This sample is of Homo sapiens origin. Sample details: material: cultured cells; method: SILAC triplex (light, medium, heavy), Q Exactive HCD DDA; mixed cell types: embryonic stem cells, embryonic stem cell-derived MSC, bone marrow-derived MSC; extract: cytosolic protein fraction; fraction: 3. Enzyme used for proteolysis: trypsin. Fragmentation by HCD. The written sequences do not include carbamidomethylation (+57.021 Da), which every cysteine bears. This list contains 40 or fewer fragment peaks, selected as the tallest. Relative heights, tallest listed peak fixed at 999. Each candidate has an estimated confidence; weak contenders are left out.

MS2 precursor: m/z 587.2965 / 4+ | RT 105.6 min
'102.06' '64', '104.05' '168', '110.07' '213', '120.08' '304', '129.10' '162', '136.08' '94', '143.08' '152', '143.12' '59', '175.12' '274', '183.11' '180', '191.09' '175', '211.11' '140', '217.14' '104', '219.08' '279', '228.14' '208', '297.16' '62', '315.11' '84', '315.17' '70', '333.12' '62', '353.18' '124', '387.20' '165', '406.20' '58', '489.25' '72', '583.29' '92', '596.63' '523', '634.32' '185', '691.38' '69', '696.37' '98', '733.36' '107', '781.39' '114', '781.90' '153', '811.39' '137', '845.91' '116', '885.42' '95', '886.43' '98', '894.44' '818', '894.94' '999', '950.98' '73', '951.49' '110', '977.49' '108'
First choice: LNSMLPEGERLEPFSMKPDR [0.99]
Formula: C101H164N28O32S2; Calculated mass: 2345.1508 Da; Intensity explained: 76%; Bond coverage: 10 of 19; Source protein: BLOC-1-related complex subunit 5 (BORCS5, Q969J3); Protein's organism: Homo sapiens; Order not fixed by the main ion series: L1-N2, G8-E12, P13-F14, S15-K17, P18-D19
Ion assignments: y1 at 175.12 | y3 at 387.20 | y6 at 733.36 | y8 at 977.49 | y8++ at 489.25 | y13++ at 781.39 | y14++ at 845.91 | y15++ at 894.44 | y15+++ at 596.63 | y16++ at 950.98 | y16+++ at 634.32 | b2 at 228.14 | b3 at 315.17 | b2-NH3 at 211.11 | b3-H2O at 297.16 | internal-SM-CO at 191.09 | internal-SM at 219.08 | internal-NSM-H2O at 315.11 | internal-NSM at 333.12 | Imm-E at 102.06 | Imm-M at 104.05 | Imm-F at 120.08 | y13++ 13C at 781.90 | y15++ 13C at 894.94 | y16++ 13C at 951.49